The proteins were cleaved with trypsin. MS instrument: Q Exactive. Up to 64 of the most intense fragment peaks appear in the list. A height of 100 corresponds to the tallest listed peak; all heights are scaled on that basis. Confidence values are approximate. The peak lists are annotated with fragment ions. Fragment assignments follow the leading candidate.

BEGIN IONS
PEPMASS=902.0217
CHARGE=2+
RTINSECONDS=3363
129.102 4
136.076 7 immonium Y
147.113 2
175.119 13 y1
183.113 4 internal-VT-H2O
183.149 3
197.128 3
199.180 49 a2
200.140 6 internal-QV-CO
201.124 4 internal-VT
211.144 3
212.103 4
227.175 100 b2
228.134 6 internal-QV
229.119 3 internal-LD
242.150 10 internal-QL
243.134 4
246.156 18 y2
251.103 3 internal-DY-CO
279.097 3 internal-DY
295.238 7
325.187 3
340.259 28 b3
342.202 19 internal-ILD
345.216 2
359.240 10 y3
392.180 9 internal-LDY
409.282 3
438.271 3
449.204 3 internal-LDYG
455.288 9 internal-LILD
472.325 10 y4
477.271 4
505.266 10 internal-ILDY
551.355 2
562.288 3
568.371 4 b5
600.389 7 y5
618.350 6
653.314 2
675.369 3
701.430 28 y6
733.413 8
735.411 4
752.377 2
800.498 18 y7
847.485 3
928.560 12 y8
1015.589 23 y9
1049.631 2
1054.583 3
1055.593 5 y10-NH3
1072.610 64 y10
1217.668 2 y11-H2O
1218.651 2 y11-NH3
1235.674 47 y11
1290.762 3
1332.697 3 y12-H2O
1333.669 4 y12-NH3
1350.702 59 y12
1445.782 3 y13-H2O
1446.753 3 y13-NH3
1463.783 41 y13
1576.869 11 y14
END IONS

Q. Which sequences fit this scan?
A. ILILDYGSQVTQLIAR [99%]